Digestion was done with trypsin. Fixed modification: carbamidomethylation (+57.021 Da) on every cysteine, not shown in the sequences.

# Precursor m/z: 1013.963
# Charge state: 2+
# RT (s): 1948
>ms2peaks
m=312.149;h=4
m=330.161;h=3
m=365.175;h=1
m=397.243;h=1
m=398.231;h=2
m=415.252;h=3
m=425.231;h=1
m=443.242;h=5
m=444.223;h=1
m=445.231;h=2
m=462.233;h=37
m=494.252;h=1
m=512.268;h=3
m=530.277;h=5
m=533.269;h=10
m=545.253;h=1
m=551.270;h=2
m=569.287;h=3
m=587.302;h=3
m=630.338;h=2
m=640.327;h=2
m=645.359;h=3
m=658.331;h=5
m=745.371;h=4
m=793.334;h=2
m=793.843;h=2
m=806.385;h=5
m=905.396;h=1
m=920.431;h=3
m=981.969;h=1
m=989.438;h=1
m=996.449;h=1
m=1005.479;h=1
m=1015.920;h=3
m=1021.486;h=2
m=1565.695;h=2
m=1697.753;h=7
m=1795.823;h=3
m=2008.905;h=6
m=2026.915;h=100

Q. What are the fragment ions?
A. 365.175 -> y3 +M(ox)AK, 462.233 -> y4 +P, 533.269 -> y5 +A, 806.385 -> y7 +CL, 920.431 -> y8 +N, 1021.486 -> y9 +T, 1697.753 -> y16, 330.161 -> b3 +ETV, 443.242 -> b4 +I, 530.277 -> b5 +S, 587.302 -> b6 +G, 658.331 -> b7 +A, 745.371 -> b8 +S, 905.396 -> b9 +C, 1565.695 -> b15, 444.223 -> y4-H2O, 312.149 -> b3-H2O, 425.231 -> b4-H2O, 512.268 -> b5-H2O, 569.287 -> b6-H2O, 640.327 -> b7-H2O, 415.252 -> a4, 630.338 -> a7, 2026.915 -> precursor

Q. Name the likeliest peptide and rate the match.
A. ETVISGASCTTNCLAPM(ox)AK
Confidence: firm
Also possible: none in contention